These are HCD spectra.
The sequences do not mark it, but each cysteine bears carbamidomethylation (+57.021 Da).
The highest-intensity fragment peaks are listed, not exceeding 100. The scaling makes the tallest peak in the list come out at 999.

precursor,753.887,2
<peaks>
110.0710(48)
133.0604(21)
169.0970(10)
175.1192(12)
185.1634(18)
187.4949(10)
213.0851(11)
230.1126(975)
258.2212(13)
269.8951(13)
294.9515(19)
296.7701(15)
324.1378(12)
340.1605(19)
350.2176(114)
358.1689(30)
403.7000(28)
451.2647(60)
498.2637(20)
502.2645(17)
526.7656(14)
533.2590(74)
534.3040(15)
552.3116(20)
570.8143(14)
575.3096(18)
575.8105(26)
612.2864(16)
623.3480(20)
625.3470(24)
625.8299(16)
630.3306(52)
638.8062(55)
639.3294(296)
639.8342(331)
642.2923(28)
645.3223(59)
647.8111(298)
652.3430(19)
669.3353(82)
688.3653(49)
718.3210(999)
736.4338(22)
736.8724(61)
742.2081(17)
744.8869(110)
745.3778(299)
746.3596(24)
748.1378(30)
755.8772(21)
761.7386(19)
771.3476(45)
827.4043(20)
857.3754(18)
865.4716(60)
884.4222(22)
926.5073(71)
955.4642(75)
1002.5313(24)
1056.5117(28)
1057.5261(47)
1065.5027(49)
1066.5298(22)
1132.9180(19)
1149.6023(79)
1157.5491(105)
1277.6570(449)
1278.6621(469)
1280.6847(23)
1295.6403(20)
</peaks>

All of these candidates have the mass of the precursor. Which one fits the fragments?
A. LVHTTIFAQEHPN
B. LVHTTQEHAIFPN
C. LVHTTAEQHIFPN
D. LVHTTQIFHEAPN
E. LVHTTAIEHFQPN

Candidate E. b and y ions matched in the spectrum: 12 for A, 12 for B, 13 for C, 12 for D and 21 for E.

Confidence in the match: 99%
Identified fragments: 230.1126 y2; 1278.6621 b11 isotope; 1277.6570 b11; 639.8342 b11(2+) isotope; 745.3778 p-NH3(2+); 647.8111 y11(2+); 639.3294 b11(2+); 350.2176 b3; 744.8869 p-H2O(2+); 1157.5491 y10; 1149.6023 b10; 955.4642 y8; 451.2647 b4; 865.4716 b8; 638.8062 y11-H2O(2+); 630.3306 b11-H2O(2+); 110.0710 immonium H; 771.3476 y6; 358.1689 y3; 1056.5117 y9; 642.2923 y5; 575.8105 b10(2+) isotope; 1002.5313 b9; 736.4338 b7; 884.4222 y7; 133.0604 y1; 623.3480 b6; 552.3116 b5; 340.1605 y3-H2O; 575.3096 b10(2+); 185.1634 a2; 534.3040 b5-H2O; 213.0851 y2-NH3